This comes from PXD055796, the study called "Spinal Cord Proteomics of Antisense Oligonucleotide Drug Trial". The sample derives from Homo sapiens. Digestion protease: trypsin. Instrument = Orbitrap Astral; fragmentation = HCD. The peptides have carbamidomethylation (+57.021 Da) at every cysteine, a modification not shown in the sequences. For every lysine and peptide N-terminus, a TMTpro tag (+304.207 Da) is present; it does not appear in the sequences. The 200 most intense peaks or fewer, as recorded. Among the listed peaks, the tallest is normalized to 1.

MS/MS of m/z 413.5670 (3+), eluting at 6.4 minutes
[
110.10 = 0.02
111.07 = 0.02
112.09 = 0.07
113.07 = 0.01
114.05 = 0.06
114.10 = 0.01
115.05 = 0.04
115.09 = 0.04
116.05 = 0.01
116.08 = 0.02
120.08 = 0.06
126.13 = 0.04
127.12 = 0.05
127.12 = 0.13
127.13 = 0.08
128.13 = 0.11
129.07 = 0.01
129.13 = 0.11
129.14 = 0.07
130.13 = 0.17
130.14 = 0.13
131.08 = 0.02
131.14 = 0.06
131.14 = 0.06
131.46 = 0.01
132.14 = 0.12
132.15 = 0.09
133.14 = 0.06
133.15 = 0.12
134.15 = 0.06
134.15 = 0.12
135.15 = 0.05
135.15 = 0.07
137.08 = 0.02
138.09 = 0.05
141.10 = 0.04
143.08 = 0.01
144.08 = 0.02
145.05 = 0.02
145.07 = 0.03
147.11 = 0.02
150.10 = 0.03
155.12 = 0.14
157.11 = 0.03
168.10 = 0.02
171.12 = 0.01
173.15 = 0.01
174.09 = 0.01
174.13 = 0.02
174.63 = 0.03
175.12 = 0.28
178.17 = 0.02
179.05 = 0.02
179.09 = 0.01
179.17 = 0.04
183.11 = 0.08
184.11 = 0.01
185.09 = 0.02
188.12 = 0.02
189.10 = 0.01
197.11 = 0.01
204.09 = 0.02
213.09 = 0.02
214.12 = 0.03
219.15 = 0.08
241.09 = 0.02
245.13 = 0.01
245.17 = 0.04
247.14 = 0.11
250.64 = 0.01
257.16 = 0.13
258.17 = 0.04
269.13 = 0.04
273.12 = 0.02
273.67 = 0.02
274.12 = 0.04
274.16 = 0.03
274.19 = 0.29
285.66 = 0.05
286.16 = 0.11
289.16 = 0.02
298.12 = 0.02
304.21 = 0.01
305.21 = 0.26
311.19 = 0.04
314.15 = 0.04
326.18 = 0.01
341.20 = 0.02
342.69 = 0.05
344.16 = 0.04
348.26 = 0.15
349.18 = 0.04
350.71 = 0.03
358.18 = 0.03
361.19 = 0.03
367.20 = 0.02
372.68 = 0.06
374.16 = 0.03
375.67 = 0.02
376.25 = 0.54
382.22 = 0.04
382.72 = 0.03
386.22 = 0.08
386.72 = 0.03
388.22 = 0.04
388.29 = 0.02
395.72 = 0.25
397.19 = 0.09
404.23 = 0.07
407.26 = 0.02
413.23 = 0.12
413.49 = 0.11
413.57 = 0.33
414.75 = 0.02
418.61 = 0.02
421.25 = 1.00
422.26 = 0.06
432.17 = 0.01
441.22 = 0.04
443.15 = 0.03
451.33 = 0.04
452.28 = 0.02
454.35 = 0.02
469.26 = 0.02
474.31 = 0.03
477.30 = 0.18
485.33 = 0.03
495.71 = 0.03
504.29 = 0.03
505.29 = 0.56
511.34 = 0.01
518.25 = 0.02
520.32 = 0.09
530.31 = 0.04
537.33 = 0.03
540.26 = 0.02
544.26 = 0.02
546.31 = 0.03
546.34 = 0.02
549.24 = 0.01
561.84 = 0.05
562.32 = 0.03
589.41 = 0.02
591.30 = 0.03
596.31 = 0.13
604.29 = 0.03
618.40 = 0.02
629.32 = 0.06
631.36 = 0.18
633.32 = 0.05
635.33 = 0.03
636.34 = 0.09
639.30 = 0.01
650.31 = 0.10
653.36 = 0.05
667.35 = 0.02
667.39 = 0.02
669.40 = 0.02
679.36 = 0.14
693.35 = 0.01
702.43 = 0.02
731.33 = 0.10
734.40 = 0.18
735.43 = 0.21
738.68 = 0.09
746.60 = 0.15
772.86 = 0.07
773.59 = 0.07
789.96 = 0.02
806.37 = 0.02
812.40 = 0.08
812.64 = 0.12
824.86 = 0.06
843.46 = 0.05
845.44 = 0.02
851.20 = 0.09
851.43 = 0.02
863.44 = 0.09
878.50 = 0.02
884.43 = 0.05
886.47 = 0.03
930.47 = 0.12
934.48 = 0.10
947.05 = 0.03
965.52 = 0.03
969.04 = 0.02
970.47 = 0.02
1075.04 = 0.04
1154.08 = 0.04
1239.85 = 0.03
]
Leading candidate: AEMT[Dehydrated]VFVR, probability 90%
Modifications: dehydration on T4; Calculated monoisotopic mass: 1237.6814 Da; Precursor error: -1.8 ppm; Explained intensity: 53%; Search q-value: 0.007; Taxon: Homo sapiens; Residues the ladder does not order: none
Ions assigned:
m/z 175.12: y1
m/z 274.19: y2
m/z 421.25: y3
m/z 520.32: y4
m/z 734.40: y6
m/z 863.44: y7
m/z 376.25: b1
m/z 505.29: b2
m/z 636.34: b3
m/z 965.52: b6
m/z 157.11: y1-H2O
m/z 257.16: y2-NH3
m/z 404.23: y3-NH3
m/z 845.44: y7-H2O
m/z 348.26: a1
m/z 477.30: a2
m/z 413.57: parent^3
m/z 155.12: int T[Dehydrated]V-CO
m/z 183.11: int T[Dehydrated]V
m/z 219.15: int VF-CO
m/z 247.14: int VF
m/z 314.15: int MT[Dehydrated]V
m/z 112.09: Imm-R-NH3
m/z 120.08: Imm-F
m/z 305.21: tag ion
m/z 126.13: reporter
m/z 127.12: reporter
m/z 127.12: reporter
m/z 127.13: reporter
m/z 128.13: reporter
m/z 129.13: reporter
m/z 129.14: reporter
m/z 130.13: reporter
m/z 130.14: reporter
m/z 131.14: reporter
m/z 131.14: reporter
m/z 132.14: reporter
m/z 132.15: reporter
m/z 133.14: reporter
m/z 133.15: reporter
m/z 134.15: reporter
m/z 134.15: reporter
m/z 135.15: reporter
m/z 135.15: reporter
m/z 422.26: y3 M+1